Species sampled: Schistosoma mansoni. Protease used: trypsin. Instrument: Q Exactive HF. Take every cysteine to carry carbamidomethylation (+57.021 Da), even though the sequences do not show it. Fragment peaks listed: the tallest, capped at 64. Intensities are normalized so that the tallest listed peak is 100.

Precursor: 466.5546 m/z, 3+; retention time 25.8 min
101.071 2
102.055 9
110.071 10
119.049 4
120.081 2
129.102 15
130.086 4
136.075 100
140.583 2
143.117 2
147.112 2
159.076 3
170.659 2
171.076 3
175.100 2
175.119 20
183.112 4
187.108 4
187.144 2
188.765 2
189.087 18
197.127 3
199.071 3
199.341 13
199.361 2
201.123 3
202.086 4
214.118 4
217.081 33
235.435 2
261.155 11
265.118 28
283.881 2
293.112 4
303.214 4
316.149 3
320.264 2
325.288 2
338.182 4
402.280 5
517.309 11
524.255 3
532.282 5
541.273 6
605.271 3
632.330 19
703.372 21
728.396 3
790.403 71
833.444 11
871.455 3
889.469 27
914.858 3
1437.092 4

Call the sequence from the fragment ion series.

The precursor, m/z 466.5546 with charge state 3+, has neutral mass 1396.642 Da.

y ions read from the C-terminal end; the starting point is water plus a proton (19.018):
y1 175.119: +156.101 = R
y2 303.214: +128.095 = K
y3 402.280: +99.066 = V
y4 517.309: +115.029 = D
y5 632.330: +115.021 = D
y6 703.372: +71.042 = A
y7 790.403: +87.031 = S
y8 889.469: +99.066 = V
How far from the last y ion to MH+? 508.18 = residues not identified by this step

These steps get as far as [508.18]VSADDVKR, leaving the gaps open.

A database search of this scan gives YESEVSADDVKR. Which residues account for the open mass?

YESE weighs 508.181, for the gap of 508.18.
Total: 1396.647 Da calculated, 1396.642 Da from the precursor.

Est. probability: 0.99
Fragment matches: 175.119 -> y1, 303.214 -> y2, 402.280 -> y3, 517.309 -> y4, 632.330 -> y5, 703.372 -> y6, 790.403 -> y7, 889.469 -> y8, 293.112 -> b2, 871.455 -> y8-H2O, 265.118 -> a2, 159.076 -> int(SA), 187.108 -> int(VS), 189.087 -> int(ES-CO), 199.071 -> int(ES-H2O), 217.081 -> int(ES), 316.149 -> int(SEV), 102.055 -> imm. E, 136.075 -> imm. Y